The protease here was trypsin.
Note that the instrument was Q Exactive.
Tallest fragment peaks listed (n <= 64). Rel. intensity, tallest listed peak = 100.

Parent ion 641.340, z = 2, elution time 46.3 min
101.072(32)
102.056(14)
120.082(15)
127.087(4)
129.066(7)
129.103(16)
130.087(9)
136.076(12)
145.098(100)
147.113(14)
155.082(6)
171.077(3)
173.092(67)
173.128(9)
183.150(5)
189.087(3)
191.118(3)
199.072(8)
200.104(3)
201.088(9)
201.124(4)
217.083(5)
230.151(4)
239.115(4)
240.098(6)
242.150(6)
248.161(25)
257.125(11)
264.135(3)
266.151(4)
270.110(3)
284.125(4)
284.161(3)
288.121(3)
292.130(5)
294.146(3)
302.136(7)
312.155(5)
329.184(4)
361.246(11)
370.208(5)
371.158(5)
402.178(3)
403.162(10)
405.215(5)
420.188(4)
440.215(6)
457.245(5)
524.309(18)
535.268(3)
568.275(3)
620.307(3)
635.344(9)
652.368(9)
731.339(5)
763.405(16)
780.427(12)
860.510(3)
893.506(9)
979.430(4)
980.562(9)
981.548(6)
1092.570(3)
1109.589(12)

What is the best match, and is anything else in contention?
1. TAESLQQYLTK [99%]

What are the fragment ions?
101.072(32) [imm Q]
102.056(14) [imm E]
120.082(15) [?]
127.087(4) [?]
129.066(7) [?]
129.103(16) [y1-H2O+]
130.087(9) [y1-NH3+]
136.076(12) [imm Y]
145.098(100) [a2+]
147.113(14) [y1+]
155.082(6) [b2-H2O+]
171.077(3) [?]
173.092(67) [b2+]
173.128(9) [int(SL-CO)]
183.150(5) [?]
189.087(3) [int(ES-CO)]
191.118(3) [?]
199.072(8) [int(ES-H2O)]
200.104(3) [?]
201.088(9) [int(AE)]
201.124(4) [int(SL)]
217.083(5) [int(ES)]
230.151(4) [y2-H2O+]
239.115(4) [?]
240.098(6) [?]
242.150(6) [int(LQ)]
248.161(25) [y2+]
257.125(11) [int(QQ)]
264.135(3) [int(QY-CO)]
266.151(4) [?]
270.110(3) [int(AES-H2O)]
284.125(4) [b3-H2O+]
284.161(3) [?]
288.121(3) [int(AES)]
292.130(5) [int(QY)]
294.146(3) [?]
302.136(7) [b3+]
312.155(5) [?]
329.184(4) [int(SLQ)]
361.246(11) [y3+]
370.208(5) [int(LQQ)]
371.158(5) [b4-H2O+]
402.178(3) [?]
403.162(10) [?]
405.215(5) [int(QYL)]
420.188(4) [int(QQY)]
440.215(6) [?]
457.245(5) [int(SLQQ)]
524.309(18) [y4+]
535.268(3) [?]
568.275(3) [?]
620.307(3) [?]
635.344(9) [y5-NH3+]
652.368(9) [y5+]
731.339(5) [?]
763.405(16) [y6-NH3+]
780.427(12) [y6+]
860.510(3) [?]
893.506(9) [y7+]
979.430(4) [?]
980.562(9) [?]
981.548(6) [?]
1092.570(3) [?]
1109.589(12) [y9+]

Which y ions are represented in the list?
y1, y2, y3, y4, y5, y6, y7 and y9.

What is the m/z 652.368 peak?
You are looking at y5+ at m/z 652.368, which corresponds to the last 5 residues (QYLTK), charge 1+.

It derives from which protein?
Single-stranded DNA-binding protein (ssb, A0A5C0R971, Treponema phagedenis), residues 60 to 70.